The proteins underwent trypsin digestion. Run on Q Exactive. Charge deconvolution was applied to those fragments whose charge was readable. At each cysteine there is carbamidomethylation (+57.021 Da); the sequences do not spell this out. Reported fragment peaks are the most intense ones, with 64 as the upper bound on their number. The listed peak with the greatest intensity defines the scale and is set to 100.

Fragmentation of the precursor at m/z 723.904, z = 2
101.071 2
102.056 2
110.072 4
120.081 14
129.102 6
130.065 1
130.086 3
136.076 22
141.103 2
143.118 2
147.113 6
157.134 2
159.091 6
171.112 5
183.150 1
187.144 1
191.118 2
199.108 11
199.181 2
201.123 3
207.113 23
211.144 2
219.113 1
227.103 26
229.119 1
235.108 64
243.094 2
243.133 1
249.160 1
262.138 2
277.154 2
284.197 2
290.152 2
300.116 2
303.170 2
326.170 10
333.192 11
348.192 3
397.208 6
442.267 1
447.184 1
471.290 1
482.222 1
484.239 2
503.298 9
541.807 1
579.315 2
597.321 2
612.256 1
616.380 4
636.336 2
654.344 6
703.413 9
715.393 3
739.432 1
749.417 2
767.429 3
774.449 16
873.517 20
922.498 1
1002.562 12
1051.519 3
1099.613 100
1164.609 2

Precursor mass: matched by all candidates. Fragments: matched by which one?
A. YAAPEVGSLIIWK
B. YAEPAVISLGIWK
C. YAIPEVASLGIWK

Best fit: C
Count of matched b and y ions: 3 for A, 6 for B and 11 for C.

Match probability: 0.99
Interpreted peaks: [(102.056, "immonium E"), (129.102, "y1-H2O"), (130.086, "y1-NH3"), (136.076, "immonium Y"), (143.118, "int VA-CO"), (147.113, "y1"), (159.091, "immonium W"), (171.112, "int VA"), (183.150, "int IP-CO"), (199.108, "int PE-CO"), (201.123, "int SL"), (207.113, "a2"), (211.144, "int IP"), (227.103, "int PE"), (229.119, "int EV"), (235.108, "b2"), (284.197, "int LGI"), (326.170, "int PEV"), (333.192, "y2"), (348.192, "b3"), (397.208, "int PEVA"), (484.239, "int PEVAS"), (503.298, "y4"), (597.321, "int PEVASL"), (616.380, "y5"), (703.413, "y6"), (715.393, "precursor-NH3++"), (774.449, "y7"), (873.517, "y8"), (1002.562, "y9"), (1099.613, "y10")]